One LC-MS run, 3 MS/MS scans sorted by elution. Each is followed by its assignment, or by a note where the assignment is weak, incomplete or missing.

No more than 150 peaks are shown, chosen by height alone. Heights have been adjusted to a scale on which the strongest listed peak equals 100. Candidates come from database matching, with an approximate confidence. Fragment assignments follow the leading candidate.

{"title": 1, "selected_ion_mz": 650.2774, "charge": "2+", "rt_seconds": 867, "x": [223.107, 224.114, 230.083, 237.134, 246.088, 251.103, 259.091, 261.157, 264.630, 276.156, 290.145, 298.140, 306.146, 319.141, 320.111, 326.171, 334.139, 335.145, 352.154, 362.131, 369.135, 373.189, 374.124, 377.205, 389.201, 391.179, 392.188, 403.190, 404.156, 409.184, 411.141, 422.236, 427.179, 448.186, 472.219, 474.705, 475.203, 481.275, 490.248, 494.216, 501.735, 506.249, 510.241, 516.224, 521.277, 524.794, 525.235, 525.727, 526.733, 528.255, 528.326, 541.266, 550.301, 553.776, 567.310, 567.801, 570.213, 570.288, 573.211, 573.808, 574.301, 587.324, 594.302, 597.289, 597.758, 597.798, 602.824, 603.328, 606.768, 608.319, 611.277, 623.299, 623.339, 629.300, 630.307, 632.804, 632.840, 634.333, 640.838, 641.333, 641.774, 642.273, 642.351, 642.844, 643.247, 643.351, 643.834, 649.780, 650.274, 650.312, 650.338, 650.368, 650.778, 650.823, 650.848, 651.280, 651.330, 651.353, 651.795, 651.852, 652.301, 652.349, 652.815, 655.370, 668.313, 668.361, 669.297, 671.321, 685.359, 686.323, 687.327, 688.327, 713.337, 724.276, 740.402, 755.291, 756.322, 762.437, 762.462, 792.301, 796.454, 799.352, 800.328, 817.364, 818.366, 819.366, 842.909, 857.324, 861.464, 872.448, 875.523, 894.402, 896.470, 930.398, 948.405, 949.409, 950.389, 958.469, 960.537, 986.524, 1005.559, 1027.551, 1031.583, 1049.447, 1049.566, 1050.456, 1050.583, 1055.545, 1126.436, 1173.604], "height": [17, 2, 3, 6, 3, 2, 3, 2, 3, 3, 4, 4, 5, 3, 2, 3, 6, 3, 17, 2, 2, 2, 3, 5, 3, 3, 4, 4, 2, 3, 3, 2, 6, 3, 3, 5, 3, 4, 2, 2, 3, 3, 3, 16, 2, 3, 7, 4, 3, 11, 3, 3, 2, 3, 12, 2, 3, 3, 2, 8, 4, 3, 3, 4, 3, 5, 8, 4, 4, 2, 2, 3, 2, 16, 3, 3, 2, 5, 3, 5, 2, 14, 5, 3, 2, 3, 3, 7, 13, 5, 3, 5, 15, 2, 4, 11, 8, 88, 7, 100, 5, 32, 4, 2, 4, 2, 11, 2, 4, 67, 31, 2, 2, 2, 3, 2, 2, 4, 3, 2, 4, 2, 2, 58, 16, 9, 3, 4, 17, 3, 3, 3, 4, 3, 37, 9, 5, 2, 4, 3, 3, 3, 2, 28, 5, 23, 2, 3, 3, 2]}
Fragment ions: no ion series assigned
Top candidate: no confident match

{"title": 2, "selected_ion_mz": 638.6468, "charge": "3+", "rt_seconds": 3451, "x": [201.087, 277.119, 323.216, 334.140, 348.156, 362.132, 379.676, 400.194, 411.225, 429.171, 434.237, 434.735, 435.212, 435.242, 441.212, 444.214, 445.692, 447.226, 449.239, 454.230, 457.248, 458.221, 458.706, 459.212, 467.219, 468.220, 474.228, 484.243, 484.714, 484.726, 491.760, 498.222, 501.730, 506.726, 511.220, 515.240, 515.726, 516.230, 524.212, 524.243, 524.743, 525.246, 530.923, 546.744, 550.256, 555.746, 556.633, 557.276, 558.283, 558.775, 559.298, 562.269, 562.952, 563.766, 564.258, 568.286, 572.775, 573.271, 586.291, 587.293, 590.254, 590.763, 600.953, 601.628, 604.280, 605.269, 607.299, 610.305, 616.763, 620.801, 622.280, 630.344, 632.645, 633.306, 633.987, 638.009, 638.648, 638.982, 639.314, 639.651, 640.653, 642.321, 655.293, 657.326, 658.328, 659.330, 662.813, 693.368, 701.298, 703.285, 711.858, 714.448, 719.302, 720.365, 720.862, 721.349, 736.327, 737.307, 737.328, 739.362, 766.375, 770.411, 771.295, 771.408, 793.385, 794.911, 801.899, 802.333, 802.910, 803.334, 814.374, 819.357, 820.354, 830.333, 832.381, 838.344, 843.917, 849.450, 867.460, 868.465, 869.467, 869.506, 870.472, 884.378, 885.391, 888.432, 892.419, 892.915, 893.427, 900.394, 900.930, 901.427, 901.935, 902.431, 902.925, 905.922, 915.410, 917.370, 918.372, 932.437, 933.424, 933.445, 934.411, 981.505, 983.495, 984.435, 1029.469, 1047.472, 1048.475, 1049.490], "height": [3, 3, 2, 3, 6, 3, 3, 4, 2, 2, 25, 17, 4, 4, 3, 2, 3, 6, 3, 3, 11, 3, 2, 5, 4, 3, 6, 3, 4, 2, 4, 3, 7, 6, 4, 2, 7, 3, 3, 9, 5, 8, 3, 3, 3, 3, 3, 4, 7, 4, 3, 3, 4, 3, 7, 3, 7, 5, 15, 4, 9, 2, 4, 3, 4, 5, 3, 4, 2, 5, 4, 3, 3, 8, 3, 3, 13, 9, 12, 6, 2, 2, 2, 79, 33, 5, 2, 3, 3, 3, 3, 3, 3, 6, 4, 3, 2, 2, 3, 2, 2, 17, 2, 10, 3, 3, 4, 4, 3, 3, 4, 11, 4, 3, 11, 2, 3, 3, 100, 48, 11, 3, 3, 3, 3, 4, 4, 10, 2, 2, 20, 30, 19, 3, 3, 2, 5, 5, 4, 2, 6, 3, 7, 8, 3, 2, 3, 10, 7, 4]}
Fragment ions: 457.25 -> y3 +FYK; 586.29 -> y4 +E; 657.33 -> y5 +A; 770.41 -> y6 +I; 867.46 -> y7 +P; 434.24 -> y7(2+); 981.51 -> y8 +N; 720.37 -> y12(2+); 801.90 -> y13(2+) +Y; 900.93 -> y15(2+) +DT(-h2o); 600.95 -> y15(3+); 590.25 -> b5; 832.38 -> b7 +KN; 933.42 -> b8 +T; 467.22 -> b8(2+); 1047.47 -> b9 +N; 524.24 -> b9(2+); 572.78 -> b10(2+) +P; 568.29 -> y4-H2O; 849.45 -> y7-H2O; 711.86 -> y12-NH3(2+); 793.39 -> y13-NH3(2+); 892.42 -> y15-NH3(2+); 814.37 -> b7-H2O; 915.41 -> b8-H2O; 458.22 -> b8-H2O(2+); 458.71 -> b8-NH3(2+); 1029.47 -> b9-H2O; 515.24 -> b9-H2O(2+); 515.73 -> b9-NH3(2+); 563.77 -> b10-H2O(2+); 564.26 -> b10-NH3(2+); 620.80 -> b11-NH3(2+); 632.65 -> p-H2O(3+); 638.65 -> p(3+); 201.09 -> int. AE; 277.12 -> int. EF; 348.16 -> int. AEF; 411.23 -> int. PIAE; 511.22 -> int. AEFY; 434.74 -> y7(2+)+i; 516.23 -> b9-NH3(2+)+i; 524.74 -> b9(2+)+i; 573.27 -> b10(2+)+i; 587.29 -> y4+i; 638.98 -> p(3+)+i; 639.31 -> p(3+)+2i; 639.65 -> p(3+)+3i; 658.33 -> y5+i; 659.33 -> y5+2i; 720.86 -> y12(2+)+i; 771.41 -> y6+i; 868.47 -> y7+i; 869.47 -> y7+2i; 870.47 -> y7+3i; 901.43 -> y15(2+)+i; 901.94 -> y15(2+)+2i; 902.43 -> y15(2+)+3i; 1048.48 -> b9+i
Top candidate: LDT(-h2o)YDKNTNPIAEFYK
P(correct): 55%
Next best: LD(-h2o)TYDKNTNPIAEFYK [30%]
Localization is not certain.

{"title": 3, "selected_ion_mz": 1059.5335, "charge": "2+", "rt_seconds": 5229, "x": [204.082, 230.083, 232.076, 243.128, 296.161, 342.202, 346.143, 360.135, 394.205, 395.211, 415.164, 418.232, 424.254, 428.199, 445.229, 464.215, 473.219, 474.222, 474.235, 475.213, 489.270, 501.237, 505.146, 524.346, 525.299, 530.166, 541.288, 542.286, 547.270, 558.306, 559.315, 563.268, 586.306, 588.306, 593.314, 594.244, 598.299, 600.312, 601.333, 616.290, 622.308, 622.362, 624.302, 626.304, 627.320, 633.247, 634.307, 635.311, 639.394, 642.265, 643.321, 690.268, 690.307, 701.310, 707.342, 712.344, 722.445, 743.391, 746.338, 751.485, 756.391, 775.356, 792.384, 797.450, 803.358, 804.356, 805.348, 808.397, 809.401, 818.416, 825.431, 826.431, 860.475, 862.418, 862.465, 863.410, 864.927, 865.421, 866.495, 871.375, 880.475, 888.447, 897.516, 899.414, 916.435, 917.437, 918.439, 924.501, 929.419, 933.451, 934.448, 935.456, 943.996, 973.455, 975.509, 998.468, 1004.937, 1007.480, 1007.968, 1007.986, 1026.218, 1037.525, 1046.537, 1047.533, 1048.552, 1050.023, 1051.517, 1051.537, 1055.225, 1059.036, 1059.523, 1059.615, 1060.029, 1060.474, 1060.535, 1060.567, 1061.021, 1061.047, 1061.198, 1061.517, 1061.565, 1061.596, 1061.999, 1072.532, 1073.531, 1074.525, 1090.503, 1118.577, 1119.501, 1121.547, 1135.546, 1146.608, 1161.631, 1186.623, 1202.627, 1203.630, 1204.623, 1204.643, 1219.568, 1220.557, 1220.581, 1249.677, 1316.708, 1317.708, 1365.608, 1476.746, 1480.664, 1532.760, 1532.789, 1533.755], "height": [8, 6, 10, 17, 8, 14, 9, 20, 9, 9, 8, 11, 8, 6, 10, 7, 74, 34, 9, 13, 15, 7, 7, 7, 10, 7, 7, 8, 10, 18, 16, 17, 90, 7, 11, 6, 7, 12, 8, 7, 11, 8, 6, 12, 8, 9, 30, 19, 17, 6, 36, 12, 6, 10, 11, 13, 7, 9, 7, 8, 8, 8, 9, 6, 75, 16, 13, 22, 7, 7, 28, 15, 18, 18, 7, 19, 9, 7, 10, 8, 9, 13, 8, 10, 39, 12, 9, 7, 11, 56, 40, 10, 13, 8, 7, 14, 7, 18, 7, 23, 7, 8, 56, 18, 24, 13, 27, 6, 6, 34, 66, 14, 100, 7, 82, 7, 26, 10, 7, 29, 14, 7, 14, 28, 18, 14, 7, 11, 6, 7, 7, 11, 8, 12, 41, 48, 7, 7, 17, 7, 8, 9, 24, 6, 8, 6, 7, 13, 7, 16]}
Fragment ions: no ion series assigned
Top candidate: not identified

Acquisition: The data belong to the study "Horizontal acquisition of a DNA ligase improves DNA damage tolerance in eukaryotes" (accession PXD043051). Sample origin: Adineta vaga. Experimental condition: material: whole animal soluble protein extract. For digestion, trypsin was used. Measurements were performed with timsTOF Pro as the instrument.